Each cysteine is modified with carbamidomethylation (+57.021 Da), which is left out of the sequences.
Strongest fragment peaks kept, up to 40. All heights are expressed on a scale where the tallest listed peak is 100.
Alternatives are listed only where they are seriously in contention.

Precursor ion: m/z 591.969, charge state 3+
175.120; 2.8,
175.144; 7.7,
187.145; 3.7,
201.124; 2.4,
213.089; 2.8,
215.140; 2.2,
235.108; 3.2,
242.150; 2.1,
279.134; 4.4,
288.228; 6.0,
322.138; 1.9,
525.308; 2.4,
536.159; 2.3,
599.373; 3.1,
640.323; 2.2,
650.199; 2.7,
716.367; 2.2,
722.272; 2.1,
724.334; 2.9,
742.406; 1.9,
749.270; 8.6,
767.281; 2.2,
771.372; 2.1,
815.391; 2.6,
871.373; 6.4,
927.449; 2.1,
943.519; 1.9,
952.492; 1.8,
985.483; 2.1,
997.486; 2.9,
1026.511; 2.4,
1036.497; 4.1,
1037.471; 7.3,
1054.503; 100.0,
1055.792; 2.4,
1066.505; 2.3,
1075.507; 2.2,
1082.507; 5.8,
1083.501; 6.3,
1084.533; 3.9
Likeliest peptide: ITSAYLQDIEN(+0.98)SYKK
Est. probability: 0.40
Neutral mass: 1772.885 Da
Peaks accounted for:
- 187.145: a2
- 997.486: y8
- 525.308: y4
- 640.323: y5
- 215.140: b2
- 771.372: y13-18(2+)

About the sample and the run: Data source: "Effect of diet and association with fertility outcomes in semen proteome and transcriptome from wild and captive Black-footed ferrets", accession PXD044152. The biological material was derived from Mustela nigripes. Sample conditions: material: semen (pooled by diet group); method: C18 nanoLC 60 min, Orbitrap Exploris 480, data-dependent acquisition. Peptides were generated by digestion with trypsin.